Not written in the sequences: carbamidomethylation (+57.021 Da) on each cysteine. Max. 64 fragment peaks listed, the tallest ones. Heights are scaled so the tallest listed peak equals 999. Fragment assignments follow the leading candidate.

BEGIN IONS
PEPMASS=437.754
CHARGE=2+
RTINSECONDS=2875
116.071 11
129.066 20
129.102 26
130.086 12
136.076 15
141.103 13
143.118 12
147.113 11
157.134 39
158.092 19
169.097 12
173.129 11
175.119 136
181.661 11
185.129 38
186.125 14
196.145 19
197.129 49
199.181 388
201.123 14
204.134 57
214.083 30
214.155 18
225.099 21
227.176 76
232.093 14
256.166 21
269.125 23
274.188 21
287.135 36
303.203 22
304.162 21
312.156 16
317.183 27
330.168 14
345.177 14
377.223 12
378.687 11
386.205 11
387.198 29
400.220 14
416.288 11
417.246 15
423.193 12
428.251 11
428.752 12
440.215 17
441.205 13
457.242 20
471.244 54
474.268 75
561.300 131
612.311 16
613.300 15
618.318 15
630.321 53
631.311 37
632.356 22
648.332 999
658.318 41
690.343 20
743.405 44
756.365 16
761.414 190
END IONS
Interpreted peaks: 175.119 (y_1), 304.162 (y_2), 417.246 (y_3), 474.268 (y_4), 561.300 (y_5), 648.332 (y_6), 761.414 (y_7), 227.176 (b_2), 158.092 (y_1-NH3), 287.135 (y_2-NH3), 400.220 (y_3-NH3), 457.242 (y_4-NH3), 630.321 (y_6-H2O), 631.311 (y_6-NH3), 743.405 (y_7-H2O), 199.181 (a_2), 428.752 (p-H2O++), 173.129 (int LS-CO), 201.123 (int LS), 214.083 (int SSG-H2O), 232.093 (int SSG), 345.177 (int LSSG)
Shortlist: {"LLSSGLER": "99%"}
PTMs: none
Elemental formula: C37H67N11O13
Bond coverage: 7 of 7
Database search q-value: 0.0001
Protein match: Small ribosomal subunit protein uS3 (rpsC, P9WH37)
Position in protein: 41-48
Organism: Mycobacterium tuberculosis
Residues the ladder does not order: none

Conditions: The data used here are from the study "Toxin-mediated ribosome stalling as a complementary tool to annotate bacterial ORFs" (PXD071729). The sample derives from Mycobacterium tuberculosis H37Rv. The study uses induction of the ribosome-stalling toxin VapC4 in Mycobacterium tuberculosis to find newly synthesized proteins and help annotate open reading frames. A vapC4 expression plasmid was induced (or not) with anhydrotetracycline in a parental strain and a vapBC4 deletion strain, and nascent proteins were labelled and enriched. The peptides result from digestion with trypsin. Recorded on Orbitrap Eclipse.